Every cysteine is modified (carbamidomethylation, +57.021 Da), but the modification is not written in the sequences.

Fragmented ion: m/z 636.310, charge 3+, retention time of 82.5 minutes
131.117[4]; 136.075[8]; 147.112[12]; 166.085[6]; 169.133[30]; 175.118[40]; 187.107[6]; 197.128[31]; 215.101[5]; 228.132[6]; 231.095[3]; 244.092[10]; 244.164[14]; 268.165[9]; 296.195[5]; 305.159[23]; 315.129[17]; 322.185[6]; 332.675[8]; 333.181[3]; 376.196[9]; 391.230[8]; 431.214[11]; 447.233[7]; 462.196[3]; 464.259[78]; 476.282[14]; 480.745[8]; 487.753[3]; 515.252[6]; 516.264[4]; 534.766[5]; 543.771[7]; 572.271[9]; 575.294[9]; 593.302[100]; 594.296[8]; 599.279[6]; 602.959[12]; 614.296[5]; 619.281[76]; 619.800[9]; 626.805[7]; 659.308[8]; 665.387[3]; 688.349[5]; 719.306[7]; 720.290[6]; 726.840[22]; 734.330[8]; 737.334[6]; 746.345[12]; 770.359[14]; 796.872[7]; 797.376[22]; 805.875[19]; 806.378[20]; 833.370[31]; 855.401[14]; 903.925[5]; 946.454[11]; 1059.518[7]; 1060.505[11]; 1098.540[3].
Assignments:
175.118 y(1) +R
515.252 y(5)
572.271 y(6) +G
659.308 y(7) +S
746.345 y(8) +S
833.370 y(9) +S
946.454 y(10) +I
1060.505 y(11) +N
599.279 y(12)++ +H
726.840 y(15)++ +PSA
770.359 y(16)++ +S
805.875 y(17)++ +A
855.401 y(18)++ +V
903.925 y(19)++ +P
602.959 y(19)+++
197.128 b(2) +VP
296.195 b(3) +V
480.745 b(10)++
796.872 y(17)-H2O++
169.133 a(2)
268.165 internal PVA
797.376 y(17)-H2O++ iso1
806.378 y(17)++ iso1
Suggested sequence: VPVASPSAHNISSSGGAPDR as its M+1 isotope (good)
Monoisotopic mass: 1904.9341 Da
Matched intensity: 40%
Protein match: Serine/threonine-protein kinase MARK2 (MARK2, Q7KZI7)
Residues: 565-584
Taxon: Homo sapiens
Measured neutral mass: 1905.908 Da (M+1 peak)
Order not fixed by the main ion series: P6-A8, G16-D19

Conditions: Taxonomy: Homo sapiens. Sample conditions: material: glioblastoma cell line cells. Tandem mass spectra were obtained by HCD.